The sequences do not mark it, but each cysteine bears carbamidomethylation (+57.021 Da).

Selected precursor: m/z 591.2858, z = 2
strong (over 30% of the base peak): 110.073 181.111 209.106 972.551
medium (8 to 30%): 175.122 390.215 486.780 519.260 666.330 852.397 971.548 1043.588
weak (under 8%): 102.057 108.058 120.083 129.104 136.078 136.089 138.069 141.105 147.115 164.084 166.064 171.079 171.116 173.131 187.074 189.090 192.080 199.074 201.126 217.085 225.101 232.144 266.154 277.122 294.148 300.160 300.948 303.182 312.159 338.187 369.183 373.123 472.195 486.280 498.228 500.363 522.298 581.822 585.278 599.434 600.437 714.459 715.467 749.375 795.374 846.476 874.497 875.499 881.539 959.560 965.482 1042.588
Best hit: ESLGEFESAGR (99%)
PTMs: none
Calculated monoisotopic mass: 1180.5360 Da
Intensity explained: 23%
Bonds covered: 9 of 10
Fragment matches: 852.397 y8; 666.330 y6; 519.260 y5; 390.215 y4; 175.122 y1; 795.374 y7; 312.159 b3-H2O; 199.074 b2-H2O; 217.085 b2; 965.482 y9; 369.183 b4-H2O; 120.083 immonium F; 300.160 int. LGE; 189.090 a2; 232.144 y2; 102.057 a1; 303.182 y3; 498.228 b5-H2O
Likely also present: HAPCDVLIVR, 2+, precursor 590.33. Ions: 209.106 b2; 500.363 y4; 599.434 y5; 714.459 y6; 874.497 y7; 971.548 y8; 1042.588 y9

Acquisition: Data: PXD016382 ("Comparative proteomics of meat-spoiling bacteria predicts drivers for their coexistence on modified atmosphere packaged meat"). Conditions of this sample: material: bacterial cells; medium: meat simulation medium; time: exponential growth phase. Proteolytic enzyme: trypsin. How were the spectra acquired? On Q Exactive HF-X, using HCD.